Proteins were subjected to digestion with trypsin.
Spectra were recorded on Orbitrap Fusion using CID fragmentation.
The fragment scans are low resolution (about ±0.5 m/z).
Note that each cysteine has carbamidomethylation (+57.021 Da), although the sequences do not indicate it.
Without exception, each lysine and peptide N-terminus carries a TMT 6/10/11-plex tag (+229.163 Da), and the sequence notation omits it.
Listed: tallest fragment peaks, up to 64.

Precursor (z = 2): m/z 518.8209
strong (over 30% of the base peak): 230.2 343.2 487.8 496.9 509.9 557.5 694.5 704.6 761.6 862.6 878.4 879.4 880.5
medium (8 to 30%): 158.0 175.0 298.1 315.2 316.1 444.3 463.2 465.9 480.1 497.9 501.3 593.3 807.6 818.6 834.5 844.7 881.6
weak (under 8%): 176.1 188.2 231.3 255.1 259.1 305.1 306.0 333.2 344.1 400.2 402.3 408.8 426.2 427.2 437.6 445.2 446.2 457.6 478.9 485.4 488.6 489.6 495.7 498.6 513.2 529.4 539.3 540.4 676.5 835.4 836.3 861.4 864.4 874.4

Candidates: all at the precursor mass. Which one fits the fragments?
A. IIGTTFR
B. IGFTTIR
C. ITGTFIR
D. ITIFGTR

Answer D: ITIFGTR.

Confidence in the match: secure
Annotation:
694.5 → y6
704.6 → b4
557.5 → b3
509.9 → precursor-H2O++
862.6 → b6
761.6 → b5
343.2 → b1
315.2 → a1 or y3-H2O
444.3 → b2
175.0 → y1
480.1 → y4
463.2 → y4-NH3
593.3 → y5
834.5 → a6
158.0 → y1-NH3
844.7 → b6-H2O
539.3 → b3-H2O
445.2 → b2 M+1
529.4 → a3
333.2 → y3
426.2 → b2-H2O
540.4 → b3-H2O M+1